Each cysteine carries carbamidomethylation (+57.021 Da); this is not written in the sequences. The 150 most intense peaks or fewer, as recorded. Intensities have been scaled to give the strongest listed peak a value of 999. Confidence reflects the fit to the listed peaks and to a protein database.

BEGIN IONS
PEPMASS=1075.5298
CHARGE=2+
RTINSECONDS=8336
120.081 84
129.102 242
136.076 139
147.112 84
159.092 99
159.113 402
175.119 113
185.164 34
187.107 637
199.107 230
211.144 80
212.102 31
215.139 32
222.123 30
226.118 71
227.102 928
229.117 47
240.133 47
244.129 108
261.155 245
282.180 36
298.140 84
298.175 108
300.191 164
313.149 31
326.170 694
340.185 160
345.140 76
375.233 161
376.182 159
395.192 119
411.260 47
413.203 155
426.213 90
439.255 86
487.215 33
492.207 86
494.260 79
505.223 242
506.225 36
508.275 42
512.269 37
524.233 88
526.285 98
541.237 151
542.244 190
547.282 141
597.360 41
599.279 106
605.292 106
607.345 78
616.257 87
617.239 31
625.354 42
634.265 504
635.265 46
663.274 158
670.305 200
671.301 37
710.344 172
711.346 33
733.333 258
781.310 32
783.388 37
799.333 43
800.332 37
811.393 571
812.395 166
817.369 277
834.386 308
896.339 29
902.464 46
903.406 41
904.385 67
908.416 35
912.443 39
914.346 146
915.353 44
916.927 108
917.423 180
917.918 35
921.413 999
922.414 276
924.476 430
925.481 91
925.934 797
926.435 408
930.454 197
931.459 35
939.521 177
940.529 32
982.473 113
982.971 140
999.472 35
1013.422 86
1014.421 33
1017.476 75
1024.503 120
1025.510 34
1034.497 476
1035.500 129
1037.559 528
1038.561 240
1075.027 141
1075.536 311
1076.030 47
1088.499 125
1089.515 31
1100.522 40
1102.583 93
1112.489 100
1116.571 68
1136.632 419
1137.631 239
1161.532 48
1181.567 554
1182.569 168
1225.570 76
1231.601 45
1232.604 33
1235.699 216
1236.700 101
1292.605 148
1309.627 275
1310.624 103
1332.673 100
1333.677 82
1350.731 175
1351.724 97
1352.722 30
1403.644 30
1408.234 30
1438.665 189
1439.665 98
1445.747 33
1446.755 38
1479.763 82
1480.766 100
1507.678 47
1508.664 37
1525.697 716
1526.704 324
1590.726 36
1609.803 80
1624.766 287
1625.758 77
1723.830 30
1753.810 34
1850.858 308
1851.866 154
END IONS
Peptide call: SVLPEVSEQFISTVEEDNK
ID confidence: confident, 99%
Mods: none | Elemental formula: C93H148N22O36 | Calculated mass: 2149.0427 Da | Share of listed intensity explained: 61% | Cleavages seen: 17 of 18 | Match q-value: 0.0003 | Observed mass: 2149.045 Da | Residues whose order the peaks leave open: S1-V2
Fragment ions: 120.081 (imm(F)), 129.102 (y1-H2O), 147.112 (y1), 159.113 (a2), 187.107 (b2), 199.107 (int. PE-CO), 211.144 (int. LP), 227.102 (int. PE), 229.117 (int. EV), 244.129 (y2-NH3), 261.155 (y2), 282.180 (b3-H2O), 300.191 (b3), 326.170 (int. PEV), 340.185 (int. LPE), 345.140 (int. SEQ), 376.182 (y3), 413.203 (int. PEVS), 439.255 (int. VLPE), 487.215 (y4-H2O), 492.207 (int. SEQF), 505.223 (y4), 506.225 (y4 isotope), 508.275 (b5-H2O), 526.285 (b5), 542.244 (int. PEVSE), 597.360 (a6), 607.345 (b6-H2O), 616.257 (y5-H2O), 617.239 (y5-NH3), 625.354 (b6), 634.265 (y5), 635.265 (y5 isotope), 670.305 (int. PEVSEQ), 733.333 (y6), 834.386 (y7), 903.406 (y8-H2O), 904.385 (y8-NH3), 916.927 (y16-H2O++), 917.423 (y16-NH3++), 917.918 (y16-NH3++ isotope), 921.413 (y8), 922.414 (y8 isotope), 925.934 (y16++), 926.435 (y16++ isotope), 982.473 (y17++), 982.971 (y17++ isotope), 1017.476 (y9-NH3), 1034.497 (y9), 1035.500 (y9 isotope), 1181.567 (y10), 1182.569 (y10 isotope), 1292.605 (y11-NH3), 1309.627 (y11), 1310.624 (y11 isotope), 1438.665 (y12), 1439.665 (y12 isotope), 1507.678 (y13-H2O), 1525.697 (y13), 1526.704 (y13 isotope), 1624.766 (y14), 1625.758 (y14 isotope), 1753.810 (y15), 1850.858 (y16), 1851.866 (y16 isotope)

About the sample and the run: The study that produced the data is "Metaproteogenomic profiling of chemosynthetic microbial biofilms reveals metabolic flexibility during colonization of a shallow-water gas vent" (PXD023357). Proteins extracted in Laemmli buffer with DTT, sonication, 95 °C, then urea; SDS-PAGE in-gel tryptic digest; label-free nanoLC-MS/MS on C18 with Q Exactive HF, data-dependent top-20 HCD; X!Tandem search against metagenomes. Sample conditions: organism: microbial mat metagenome (Epsilon- and Gammaproteobacteria); material: filamentous microbial biofilm; setting: shallow-water marine gas vent, about 3 m depth; extract: total protein, Laemmli buffer and urea, in-gel trypsin digest; method: label-free nanoLC-MS/MS, C18, Q Exactive HF, data-dependent acquisition. Cleaved with trypsin.